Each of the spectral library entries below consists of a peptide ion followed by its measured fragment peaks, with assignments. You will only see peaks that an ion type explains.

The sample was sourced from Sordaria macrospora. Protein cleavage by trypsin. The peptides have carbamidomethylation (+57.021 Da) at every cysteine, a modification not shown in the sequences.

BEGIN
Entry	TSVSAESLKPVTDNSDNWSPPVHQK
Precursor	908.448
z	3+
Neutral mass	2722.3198
1. 189.087	10 (b2+)
2. 258.144	5 (y2-NH3+)
3. 270.144	13 (b3-H2O+)
4. 275.170	4 (y2+)
5. 288.118	3 (SAE internal)
6. 357.181	3 (b4-H2O+)
7. 412.230	14 (y3+)
8. 431.239	3 (PPVH internal)
9. 557.258	4 (b6-H2O+)
10. 608.353	12 (y5+)
11. 688.387	3 (y6-NH3+)
12. 705.404	100 (y6+)
13. 757.374	7 (b8-H2O+)
14. 775.396	4 (b8+)
15. 792.436	52 (y7+)
16. 902.428	3 (p-H2O+++)
17. 903.467	3 (b9+)
18. 910.937	3 (y16++)
19. 966.469	4 (b18++)
20. 978.516	12 (y8+)
21. 1075.535	7 (y9-NH3+)
22. 1092.552	13 (y9+)
23. 1207.580	4 (y10+)
24. 1294.602	3 (y11+)
25. 1315.662	3 (b13+)
26. 1316.677	3 (b13+ M+1)
27. 1624.704	4 (y14+)
28. 1631.748	3 (b16+)
29. 1745.811	9 (b17+)
30. 1803.845	3 (y16-NH3+)
31. 1820.881	7 (y16+)
32. 1948.950	12 (y17+)
33. 2260.061	6 (y20-H2O+)
34. 2278.093	8 (y20+)
END
Conf.: 99%

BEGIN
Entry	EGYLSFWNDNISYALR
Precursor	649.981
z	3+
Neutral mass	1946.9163
1. 159.091	27 (immonium W)
2. 175.119	13 (y1+)
3. 187.071	3 (b2+)
4. 207.113	5 (SF-CO internal)
5. 230.077	6 (ND internal)
6. 235.109	2 (SF internal)
7. 288.204	3 (y2+)
8. 322.139	3 (a3+)
9. 332.125	3 (b3-H2O+)
10. 350.136	12 (b3+)
11. 359.239	13 (y3+)
12. 522.303	27 (y4+)
13. 530.195	3 (WNDN internal)
14. 532.236	3 (b5-H2O+)
15. 563.224	2 (FWND internal)
16. 609.336	100 (y5+)
17. 722.413	18 (y6+)
18. 836.456	18 (y7+)
19. 934.449	5 (y8-NH3+)
20. 951.479	5 (y8+)
21. 1048.491	3 (y9-NH3+)
22. 1065.526	11 (y9+)
END
Conf.: 99%

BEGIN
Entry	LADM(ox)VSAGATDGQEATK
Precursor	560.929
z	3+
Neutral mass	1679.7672
1. 129.066	10 (AG internal)
2. 129.102	26 (y1-H2O+)
3. 130.086	13 (y1-NH3+)
4. 147.112	17 (y1+)
5. 157.133	33 (a2+)
6. 159.112	7 (VS-CO internal)
7. 169.097	4 (VS-H2O internal)
8. 185.128	19 (b2+)
9. 187.107	7 (VS internal)
10. 189.086	7 (TD-CO internal)
11. 217.082	12 (TD internal)
12. 247.111	7 (M(ox)V internal)
13. 248.160	18 (y2+)
14. 263.069	30 (DM(ox) internal)
15. 300.155	13 (b3+)
16. 319.197	22 (y3+)
17. 334.107	25 (ADM(ox) internal)
18. 362.139	7 (DM(ox)V internal)
19. 430.229	5 (y4-H2O+)
20. 433.173	6 (ADM(ox)V internal)
21. 447.188	16 (b4+)
22. 448.240	19 (y4+)
23. 480.222	5 (y10-H2O++)
24. 518.261	4 (a5+)
25. 546.254	8 (b5+)
26. 576.298	5 (y5+)
27. 633.319	100 (y6+)
28. 730.334	9 (y7-H2O+)
29. 731.320	8 (y7-NH3+)
30. 743.334	5 (b8-H2O+)
31. 748.347	88 (y7+)
32. 761.348	21 (b8+)
33. 831.375	17 (y8-H2O+)
34. 849.396	59 (y8+)
35. 920.424	9 (y9+)
36. 959.446	31 (y10-H2O+)
37. 1117.513	24 (y12-H2O+)
END
Conf.: 99%

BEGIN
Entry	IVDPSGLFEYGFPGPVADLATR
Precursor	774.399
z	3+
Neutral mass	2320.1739
1. 175.119	2 (y1+)
2. 185.165	6 (a2+)
3. 197.129	3 (PV internal)
4. 213.160	3 (b2+)
5. 242.114	2 (PSG internal)
6. 259.141	1 (y2-NH3+)
7. 277.117	3 (FE internal)
8. 328.188	3 (b3+)
9. 347.202	2 (y3+)
10. 351.203	3 (PGPV internal)
11. 355.197	4 (PSGL internal)
12. 422.241	2 (PGPVA internal)
13. 460.288	15 (y4+)
14. 502.264	2 (PSGLF internal)
15. 569.291	2 (b6+)
16. 575.316	8 (y5+)
17. 631.310	6 (PSGLFE internal)
18. 646.352	24 (y6+)
19. 682.373	8 (b7+)
20. 745.421	7 (y7+)
21. 829.448	3 (b8+)
22. 842.472	34 (y8+)
23. 899.494	30 (y9+)
24. 958.486	8 (b9+)
25. 979.518	1 (y10-NH3+)
26. 996.547	100 (y10+)
27. 1178.565	8 (b11+)
28. 1200.636	4 (y12+)
29. 1325.632	1 (b12+)
END
Conf.: 99%

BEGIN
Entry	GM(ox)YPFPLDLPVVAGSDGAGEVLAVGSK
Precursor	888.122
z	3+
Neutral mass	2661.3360
1. 197.128	16 (PV internal)
2. 205.064	50 (b2+)
3. 211.144	5 (PL internal)
4. 217.134	6 (PF-CO internal)
5. 234.145	8 (y2+)
6. 245.128	5 (PF internal)
7. 260.087	5 (GSD internal)
8. 291.165	59 (y3+)
9. 296.197	16 (PVV internal)
10. 304.127	6 (b3-CH4SO+)
11. 326.171	41 (PLD internal)
12. 367.232	5 (PVVA internal)
13. 368.129	29 (b3+)
14. 390.235	38 (y4+)
15. 408.190	5 (YPF internal)
16. 439.252	18 (PLDL internal)
17. 455.266	5 (PFPL internal)
18. 461.272	45 (y5+)
19. 570.294	27 (PFPLD internal)
20. 574.357	40 (y6+)
21. 584.256	14 (a5+)
22. 612.247	27 (b5+)
23. 673.423	15 (y7+)
24. 683.373	17 (PFPLDL internal)
25. 802.457	17 (y8+)
26. 822.377	12 (b7+)
27. 859.489	100 (y9+)
28. 919.402	5 (b8-H2O+)
29. 930.516	19 (y10+)
30. 987.544	73 (y11+)
31. 1032.494	5 (b9-H2O+)
32. 1050.494	36 (b9+)
33. 1102.562	34 (y12+)
34. 1189.600	34 (y13+)
35. 1228.604	18 (b11-H2O+)
36. 1246.617	66 (b11+)
37. 1299.641	7 (y15-H2O+)
38. 1317.669	49 (y15+)
39. 1345.662	11 (b12+)
40. 1398.692	6 (b13-H2O+)
41. 1416.717	34 (b13+)
42. 1595.816	5 (y18-NH3+)
43. 1612.841	12 (y18+)
END
Conf.: 99%